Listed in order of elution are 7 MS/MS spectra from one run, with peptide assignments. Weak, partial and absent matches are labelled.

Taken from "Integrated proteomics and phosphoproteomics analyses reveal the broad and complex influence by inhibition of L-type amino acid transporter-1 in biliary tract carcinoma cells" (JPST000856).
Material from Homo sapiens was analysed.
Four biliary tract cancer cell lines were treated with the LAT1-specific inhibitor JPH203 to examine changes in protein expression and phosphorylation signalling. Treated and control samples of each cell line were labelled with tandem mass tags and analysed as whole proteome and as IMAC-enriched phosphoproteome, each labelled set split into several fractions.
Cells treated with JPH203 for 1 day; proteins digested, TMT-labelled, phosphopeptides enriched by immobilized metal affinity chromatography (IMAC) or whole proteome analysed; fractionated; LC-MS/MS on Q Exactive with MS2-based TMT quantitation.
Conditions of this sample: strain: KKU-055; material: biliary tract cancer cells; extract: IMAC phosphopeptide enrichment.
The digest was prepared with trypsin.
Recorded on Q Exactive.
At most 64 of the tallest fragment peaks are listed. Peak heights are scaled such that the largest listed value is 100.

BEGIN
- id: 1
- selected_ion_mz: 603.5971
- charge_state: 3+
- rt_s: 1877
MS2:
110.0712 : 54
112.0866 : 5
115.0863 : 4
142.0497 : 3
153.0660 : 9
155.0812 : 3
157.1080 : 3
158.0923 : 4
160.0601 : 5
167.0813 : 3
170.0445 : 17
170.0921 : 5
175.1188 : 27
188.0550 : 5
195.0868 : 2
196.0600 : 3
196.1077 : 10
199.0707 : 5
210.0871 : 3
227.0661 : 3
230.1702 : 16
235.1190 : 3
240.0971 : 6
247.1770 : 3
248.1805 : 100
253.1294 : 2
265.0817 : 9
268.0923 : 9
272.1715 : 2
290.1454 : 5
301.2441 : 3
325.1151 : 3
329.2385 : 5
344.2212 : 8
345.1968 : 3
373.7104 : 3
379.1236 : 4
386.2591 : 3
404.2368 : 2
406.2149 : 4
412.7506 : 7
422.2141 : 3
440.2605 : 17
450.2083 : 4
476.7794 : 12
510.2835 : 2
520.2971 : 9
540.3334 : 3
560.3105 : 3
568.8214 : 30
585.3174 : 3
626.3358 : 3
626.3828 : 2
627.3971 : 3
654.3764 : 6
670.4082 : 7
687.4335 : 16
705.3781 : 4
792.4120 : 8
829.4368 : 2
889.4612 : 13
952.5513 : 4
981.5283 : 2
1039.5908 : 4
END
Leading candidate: [+229.1629]-SAVLHSQSS[+79.9663]SSSS[+79.9663]R (10%); alternatively [+229.1629]-SAVLHSQSS[+79.9663]S[+79.9663]SSSR (10%); alternatively [+229.1629]-SAVLHSQSS[+79.9663]SS[+79.9663]SSR (10%); alternatively [+229.1629]-SAVLHSQSSS[+79.9663]SSS[+79.9663]R (10%)
Same sequence; the site is what is uncertain.
Peak assignments (top candidate): immonium H (110.07), immonium R-NH3 (112.09), y(1)-NH3 (158.09), y(1) (175.12), b(6)++ (412.75), b(7)++ (476.78), b(8)++ (520.30), b(7) (952.55), b(8) (1039.59)

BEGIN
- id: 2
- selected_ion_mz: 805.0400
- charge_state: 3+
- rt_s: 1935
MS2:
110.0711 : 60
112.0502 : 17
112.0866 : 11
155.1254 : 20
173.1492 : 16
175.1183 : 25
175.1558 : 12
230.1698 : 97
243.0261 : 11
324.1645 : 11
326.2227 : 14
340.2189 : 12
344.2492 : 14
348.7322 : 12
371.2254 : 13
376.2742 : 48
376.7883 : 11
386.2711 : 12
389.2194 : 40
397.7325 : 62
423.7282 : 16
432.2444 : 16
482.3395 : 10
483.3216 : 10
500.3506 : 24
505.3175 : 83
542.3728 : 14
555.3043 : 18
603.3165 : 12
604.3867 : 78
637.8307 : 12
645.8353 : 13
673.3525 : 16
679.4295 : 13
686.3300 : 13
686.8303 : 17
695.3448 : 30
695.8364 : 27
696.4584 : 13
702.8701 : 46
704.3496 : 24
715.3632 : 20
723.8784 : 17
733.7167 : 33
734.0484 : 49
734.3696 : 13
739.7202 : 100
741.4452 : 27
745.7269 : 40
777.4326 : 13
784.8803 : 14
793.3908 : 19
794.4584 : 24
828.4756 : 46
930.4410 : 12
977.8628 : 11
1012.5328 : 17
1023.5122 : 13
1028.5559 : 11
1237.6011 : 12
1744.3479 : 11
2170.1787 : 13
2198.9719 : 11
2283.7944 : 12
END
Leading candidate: [+229.1629]-RRHDS[+79.9663]VENSDS[+79.9663]HVEK[+229.1629] (80%); alternatively [+229.1629]-RRHDS[+79.9663]VENS[+79.9663]DSHVEK[+229.1629] (10%); alternatively [+229.1629]-RRHDSVENS[+79.9663]DS[+79.9663]HVEK[+229.1629] (5%)
Same sequence; the site is what is uncertain.
Peak assignments (top candidate): immonium H (110.07), immonium R-NH3 (112.09), tag ion (230.17), b(3)++ (340.22), y(4)++ (371.23), y(1) (376.27), b(1) (386.27), b(4)-NH3++ (389.22), b(4)++ (397.73), b(5)-H3PO4++ (432.24), y(2) (505.32), b(2) (542.37), b(8)-H3PO4++ (603.32), y(3) (604.39), b(3) (679.43), b(10)-H3PO4++ (704.35), y(4) (741.45), b(4)-NH3 (777.43), b(4) (794.46), y(7)-H3PO4 (1012.53)

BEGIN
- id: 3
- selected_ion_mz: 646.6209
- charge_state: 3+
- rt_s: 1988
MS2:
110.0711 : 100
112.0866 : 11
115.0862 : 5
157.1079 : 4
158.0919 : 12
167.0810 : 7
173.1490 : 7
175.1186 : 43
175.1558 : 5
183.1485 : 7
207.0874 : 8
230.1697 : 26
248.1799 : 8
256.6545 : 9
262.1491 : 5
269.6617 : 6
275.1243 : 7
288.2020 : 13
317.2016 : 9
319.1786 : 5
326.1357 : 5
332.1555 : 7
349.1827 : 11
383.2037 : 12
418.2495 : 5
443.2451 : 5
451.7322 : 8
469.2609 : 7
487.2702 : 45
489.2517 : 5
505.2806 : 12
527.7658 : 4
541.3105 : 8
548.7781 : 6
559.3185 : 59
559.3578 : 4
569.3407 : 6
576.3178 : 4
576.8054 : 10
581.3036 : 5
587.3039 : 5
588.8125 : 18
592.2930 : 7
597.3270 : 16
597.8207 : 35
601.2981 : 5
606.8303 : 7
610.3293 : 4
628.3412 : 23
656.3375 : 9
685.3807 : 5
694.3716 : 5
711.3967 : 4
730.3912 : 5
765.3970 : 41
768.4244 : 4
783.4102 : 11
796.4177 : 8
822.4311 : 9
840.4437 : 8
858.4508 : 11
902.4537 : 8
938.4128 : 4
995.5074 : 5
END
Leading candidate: [+229.1629]-STS[+79.9663]PAGQHHS[+79.9663]PISSR (98%)
Chemical formula: C71[13C]4H123N24[15N]O31P2
Peak assignments: immonium H (110.07), immonium R-NH3 (112.09), y(1)-H2O (157.11), y(1)-NH3 (158.09), y(1) (175.12), tag ion (230.17), y(2) (262.15), internal HH (275.12), b(1) (317.20), y(3)-NH3 (332.16), y(3) (349.18), y(7)-H3PO4++ (383.20), b(2) (418.25), y(8)-H3PO4++ (451.73), b(3)-H3PO4 (487.27), b(8)-H3PO4++ (489.25), y(5)-H2O (541.31), y(5) (559.32), y(6)-H3PO4 (628.34), y(7)-H3PO4 (765.40), b(7)-H3PO4 (840.44), y(8)-H3PO4 (902.45), b(7) (938.41)

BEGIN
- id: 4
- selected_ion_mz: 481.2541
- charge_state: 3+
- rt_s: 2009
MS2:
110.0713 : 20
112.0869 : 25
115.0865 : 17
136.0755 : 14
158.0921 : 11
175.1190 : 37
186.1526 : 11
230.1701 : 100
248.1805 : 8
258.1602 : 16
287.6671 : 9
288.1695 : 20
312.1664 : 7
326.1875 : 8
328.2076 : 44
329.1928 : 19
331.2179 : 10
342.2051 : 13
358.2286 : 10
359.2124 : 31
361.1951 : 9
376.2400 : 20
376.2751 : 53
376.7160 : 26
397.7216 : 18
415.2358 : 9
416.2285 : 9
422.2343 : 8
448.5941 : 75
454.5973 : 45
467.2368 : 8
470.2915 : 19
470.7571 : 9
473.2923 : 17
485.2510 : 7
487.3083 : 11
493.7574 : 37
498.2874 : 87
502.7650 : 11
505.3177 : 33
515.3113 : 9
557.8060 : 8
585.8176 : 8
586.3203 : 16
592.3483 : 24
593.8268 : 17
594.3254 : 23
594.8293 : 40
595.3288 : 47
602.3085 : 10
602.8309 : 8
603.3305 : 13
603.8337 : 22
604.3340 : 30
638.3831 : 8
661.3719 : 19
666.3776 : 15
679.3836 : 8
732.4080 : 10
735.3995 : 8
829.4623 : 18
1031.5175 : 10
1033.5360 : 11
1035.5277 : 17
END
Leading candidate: [+229.1629]-ERPAS[+79.9663]SEK[+229.1629] (98%)
Chemical formula: C52[13C]8H103N14[15N]2O22P
Peak assignments: immonium R-NH3 (112.09), tag ion (230.17), b(2)++ (258.16), a(1) (331.22), b(4)++ (342.21), b(1) (359.21), y(1) (376.28), b(5)-H3PO4++ (376.72), y(6)-H3PO4++ (415.24), precursor-H3PO4+++ (448.59), y(2)-H2O (487.31), b(2)-NH3 (498.29), y(2) (505.32), b(2) (515.31), y(3) (592.35), y(4)-H3PO4 (661.37), b(4)-NH3 (666.38), y(5)-H3PO4 (732.41), y(6)-H3PO4 (829.46)

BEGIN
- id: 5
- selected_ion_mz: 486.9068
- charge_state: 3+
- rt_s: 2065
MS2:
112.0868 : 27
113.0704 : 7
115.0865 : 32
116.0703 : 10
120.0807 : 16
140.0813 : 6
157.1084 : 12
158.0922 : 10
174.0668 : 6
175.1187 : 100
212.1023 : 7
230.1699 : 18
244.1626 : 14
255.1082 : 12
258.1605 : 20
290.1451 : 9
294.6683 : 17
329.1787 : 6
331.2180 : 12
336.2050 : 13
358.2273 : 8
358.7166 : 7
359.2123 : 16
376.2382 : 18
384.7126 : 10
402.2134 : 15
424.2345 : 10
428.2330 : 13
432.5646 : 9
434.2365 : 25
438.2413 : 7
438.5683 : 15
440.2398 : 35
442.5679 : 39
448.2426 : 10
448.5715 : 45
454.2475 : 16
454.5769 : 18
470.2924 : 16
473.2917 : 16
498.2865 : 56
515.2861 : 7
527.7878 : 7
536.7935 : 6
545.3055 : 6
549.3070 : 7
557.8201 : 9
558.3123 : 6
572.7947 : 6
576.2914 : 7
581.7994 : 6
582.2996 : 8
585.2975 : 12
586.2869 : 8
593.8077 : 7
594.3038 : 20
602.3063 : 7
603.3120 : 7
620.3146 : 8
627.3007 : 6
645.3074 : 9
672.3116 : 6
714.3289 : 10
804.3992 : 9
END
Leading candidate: [+229.1629]-ERPSS[+79.9663]FRDR (65%); alternatively [+229.1629]-ERPS[+79.9663]SFRDR (30%)
Same sequence; the site is what is uncertain.
Peak assignments (top candidate): immonium R-NH3 (112.09), immonium F (120.08), y(1)-H2O (157.11), y(1)-NH3 (158.09), y(1) (175.12), tag ion (230.17), b(2)++ (258.16), y(2) (290.15), a(1) (331.22), b(1) (359.21), b(5)-H3PO4++ (384.71), y(3)-H2O (428.23), precursor-H3PO4+++ (454.25), b(2)-NH3 (498.29), y(4)-NH3 (576.29), b(8)-H3PO4++ (593.81)

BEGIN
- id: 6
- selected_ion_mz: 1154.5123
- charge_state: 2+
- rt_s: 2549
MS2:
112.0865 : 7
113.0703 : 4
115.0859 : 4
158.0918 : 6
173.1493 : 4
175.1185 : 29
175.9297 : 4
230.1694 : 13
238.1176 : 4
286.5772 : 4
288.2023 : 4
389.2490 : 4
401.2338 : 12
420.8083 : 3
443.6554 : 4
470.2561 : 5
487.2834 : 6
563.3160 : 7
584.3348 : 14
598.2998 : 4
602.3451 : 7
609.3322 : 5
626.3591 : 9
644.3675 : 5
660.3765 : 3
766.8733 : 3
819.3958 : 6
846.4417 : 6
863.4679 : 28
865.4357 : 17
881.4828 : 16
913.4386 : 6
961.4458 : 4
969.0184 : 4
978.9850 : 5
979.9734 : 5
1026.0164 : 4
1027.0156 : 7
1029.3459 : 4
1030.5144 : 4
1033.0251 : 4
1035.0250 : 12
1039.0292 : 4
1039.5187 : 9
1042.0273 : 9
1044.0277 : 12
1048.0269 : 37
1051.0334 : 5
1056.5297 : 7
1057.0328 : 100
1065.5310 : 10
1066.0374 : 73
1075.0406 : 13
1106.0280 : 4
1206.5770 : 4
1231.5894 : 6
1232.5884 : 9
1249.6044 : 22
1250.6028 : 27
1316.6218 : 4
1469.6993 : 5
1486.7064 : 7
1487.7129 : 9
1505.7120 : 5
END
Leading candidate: [+229.1629]-GNS[+79.9663]RPGT[+79.9663]PSAEGGSTSSTLR (85%); alternatively [+229.1629]-GNS[+79.9663]RPGTPS[+79.9663]AEGGSTSSTLR (10%)
Same sequence; the site is what is uncertain.
Chemical formula: C83[13C]4H149N28[15N]O40P2 | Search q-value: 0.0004
Peak assignments (top candidate): immonium R-NH3 (112.09), y(1)-NH3 (158.09), y(1) (175.12), tag ion (230.17), y(2) (288.20), y(3) (389.25), b(2) (401.23), b(3)-H3PO4 (470.26), y(5) (563.32), b(4)-H3PO4 (626.36), y(9) (865.44), b(7)-H3PO4 (961.45), y(13)-H2O (1231.59), y(13)-H2O isotope (1232.59), y(13) (1249.60), y(13) isotope (1250.60), y(16)-H3PO4 (1486.71), y(16)-H3PO4 isotope (1487.71)

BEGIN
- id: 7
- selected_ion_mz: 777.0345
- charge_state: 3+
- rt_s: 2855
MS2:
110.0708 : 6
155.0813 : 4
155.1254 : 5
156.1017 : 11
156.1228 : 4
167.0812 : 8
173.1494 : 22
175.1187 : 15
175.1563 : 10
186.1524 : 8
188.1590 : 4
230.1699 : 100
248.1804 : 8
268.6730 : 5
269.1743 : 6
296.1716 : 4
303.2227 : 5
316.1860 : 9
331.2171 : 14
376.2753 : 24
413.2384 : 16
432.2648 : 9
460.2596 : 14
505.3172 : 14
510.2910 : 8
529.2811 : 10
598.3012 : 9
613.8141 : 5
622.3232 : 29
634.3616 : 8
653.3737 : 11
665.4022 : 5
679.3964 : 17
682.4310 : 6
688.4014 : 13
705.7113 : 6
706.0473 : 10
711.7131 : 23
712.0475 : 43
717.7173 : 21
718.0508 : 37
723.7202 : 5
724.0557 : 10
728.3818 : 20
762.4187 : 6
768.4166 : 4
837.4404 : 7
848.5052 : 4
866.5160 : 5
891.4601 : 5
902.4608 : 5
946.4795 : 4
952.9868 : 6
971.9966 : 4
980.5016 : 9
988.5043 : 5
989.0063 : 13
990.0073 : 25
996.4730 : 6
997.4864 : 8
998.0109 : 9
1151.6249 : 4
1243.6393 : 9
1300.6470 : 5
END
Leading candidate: [+229.1629]-TES[+79.9663]S[+79.9663]TEGK[+229.1629]EQEEK[+229.1629] (80%); alternatively [+229.1629]-TES[+79.9663]ST[+79.9663]EGK[+229.1629]EQEEK[+229.1629] (10%); alternatively [+229.1629]-TESS[+79.9663]T[+79.9663]EGK[+229.1629]EQEEK[+229.1629] (5%)
Same sequence; the site is what is uncertain.
Peak assignments (top candidate): tag ion (230.17), a(1) (303.22), b(1) (331.22), y(1) (376.28), a(2) (432.26), b(2) (460.26), y(2) (505.32), b(3)-H3PO4 (529.28), y(3) (634.36), y(7)++ (653.37), y(4) (762.42), y(9)++ (768.42), y(5) (891.46)